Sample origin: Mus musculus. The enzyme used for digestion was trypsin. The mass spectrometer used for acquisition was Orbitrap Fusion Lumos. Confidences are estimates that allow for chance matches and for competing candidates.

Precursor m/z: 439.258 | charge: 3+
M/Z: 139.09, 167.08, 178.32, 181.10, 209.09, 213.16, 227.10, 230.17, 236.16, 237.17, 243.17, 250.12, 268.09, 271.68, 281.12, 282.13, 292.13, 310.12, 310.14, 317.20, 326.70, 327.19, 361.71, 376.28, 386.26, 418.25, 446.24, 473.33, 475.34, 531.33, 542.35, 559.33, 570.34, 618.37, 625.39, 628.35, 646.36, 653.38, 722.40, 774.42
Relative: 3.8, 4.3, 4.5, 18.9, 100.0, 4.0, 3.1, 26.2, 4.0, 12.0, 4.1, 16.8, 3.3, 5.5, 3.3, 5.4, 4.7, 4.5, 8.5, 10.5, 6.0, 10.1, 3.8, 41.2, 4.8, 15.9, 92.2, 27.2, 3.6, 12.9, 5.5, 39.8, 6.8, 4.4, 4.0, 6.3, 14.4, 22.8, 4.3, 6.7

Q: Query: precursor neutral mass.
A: The expression (m/z − 1.00728) × 3 evaluates to 1314.752 Da.

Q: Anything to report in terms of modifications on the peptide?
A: Yes, record a TMT 6/10/11-plex tag on the N-terminus, dehydration on S6 and a TMT 6/10/11-plex tag on K8.

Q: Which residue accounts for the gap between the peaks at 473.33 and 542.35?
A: A residue mass of 69.02, that of serine (S) with dehydration, matches the observed gap of 69.02.

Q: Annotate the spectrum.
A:
139.09: int. S(-18.01)P-CO
167.08: int. S(-18.01)P
230.17: tag ion
237.17: y2^2
271.68: y3^2
317.20: b1
326.70: y4-H2O^2
327.19: y4-NH3^2
376.28: y1
418.25: a2
446.24: b2
473.33: y2
531.33: a3
542.35: y3
559.33: b3
618.37: a4
628.35: b4-H2O
646.36: b4
653.38: y4-NH3
774.42: b5

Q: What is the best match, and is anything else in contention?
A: {"(+229.16)-SELSQS(-18.01)PK(+229.16)": "90%"}

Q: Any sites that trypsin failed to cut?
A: None present.

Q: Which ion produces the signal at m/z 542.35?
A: m/z 542.35, ion y3, the last 3 residues (SPK), charge 1+.

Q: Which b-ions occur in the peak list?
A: b1, b2, b3, b4 and b5.